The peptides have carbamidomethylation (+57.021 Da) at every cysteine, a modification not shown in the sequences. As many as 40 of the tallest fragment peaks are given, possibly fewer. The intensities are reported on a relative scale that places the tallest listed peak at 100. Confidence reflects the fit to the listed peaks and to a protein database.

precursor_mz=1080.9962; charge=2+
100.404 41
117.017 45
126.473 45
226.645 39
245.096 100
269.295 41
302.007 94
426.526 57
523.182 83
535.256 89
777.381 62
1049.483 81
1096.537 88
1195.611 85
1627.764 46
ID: PM[+15.9949]YDGGTDIVGYVLEMQEK
Posterior probability: 70%
Other candidates: P[+15.9949]MYDGGTDIVGYVLEMQEK (20%)
From protein: Titin (TTN, Q8WZ42)
Residues: 30292-30310
Species: Homo sapiens
Fragment matches (top candidate): 535.26 [y4]; 777.38 [y6]; 1096.54 [y9]; 1195.61 [y10]; 245.10 [b2]; 523.18 [b4]

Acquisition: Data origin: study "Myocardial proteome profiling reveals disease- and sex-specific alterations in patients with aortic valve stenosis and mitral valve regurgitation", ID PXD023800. Species: Homo sapiens. Experimental condition: run type: pooled QC; method: Q Exactive HF-X, label-free data-dependent acquisition, unfractionated. The peptides result from digestion with trypsin. Fragmentation type: HCD.